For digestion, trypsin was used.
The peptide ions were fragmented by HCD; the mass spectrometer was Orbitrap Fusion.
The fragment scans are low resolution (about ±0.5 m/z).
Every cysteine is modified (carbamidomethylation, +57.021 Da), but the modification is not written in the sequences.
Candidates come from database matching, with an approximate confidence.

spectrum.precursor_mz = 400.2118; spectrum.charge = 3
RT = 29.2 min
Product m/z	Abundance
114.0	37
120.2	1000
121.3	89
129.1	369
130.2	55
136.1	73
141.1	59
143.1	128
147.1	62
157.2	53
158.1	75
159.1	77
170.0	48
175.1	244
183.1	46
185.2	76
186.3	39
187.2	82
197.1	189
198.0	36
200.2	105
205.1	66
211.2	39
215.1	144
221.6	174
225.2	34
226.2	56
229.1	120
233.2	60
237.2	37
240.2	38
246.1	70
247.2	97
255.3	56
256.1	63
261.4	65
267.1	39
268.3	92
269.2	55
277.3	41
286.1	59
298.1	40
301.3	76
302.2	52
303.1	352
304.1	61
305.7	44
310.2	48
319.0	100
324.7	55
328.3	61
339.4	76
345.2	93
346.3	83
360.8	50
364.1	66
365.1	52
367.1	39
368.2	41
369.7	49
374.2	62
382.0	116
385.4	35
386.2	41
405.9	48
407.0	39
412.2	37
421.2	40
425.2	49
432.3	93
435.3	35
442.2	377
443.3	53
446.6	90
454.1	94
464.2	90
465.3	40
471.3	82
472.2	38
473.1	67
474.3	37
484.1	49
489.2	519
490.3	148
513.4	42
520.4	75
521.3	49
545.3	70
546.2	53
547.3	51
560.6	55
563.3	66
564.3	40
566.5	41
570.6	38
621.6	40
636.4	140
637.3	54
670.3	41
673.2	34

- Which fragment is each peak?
  175.1 [y1], 246.1 [y2], 303.1 [y3], 432.3 [y4], 489.2 [y5], 636.4 [y6], 319.0 [y6++], 200.2 [b2], 464.2 [b4], 563.3 [b5], 229.1 [y2-NH3], 345.2 [b3-H2O], 120.2 [imm F], 136.1 [imm Y], 490.3 [y5 13C], 637.3 [y6 13C]

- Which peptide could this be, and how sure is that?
  - AKYTVFGEGAR: 99%

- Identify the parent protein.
  Electron transfer flavoprotein-ubiquinone oxidoreductase (KEC54_23795, A0AAX3WCS3), residues 183 to 193 (not unique: other genes encoding it, 2).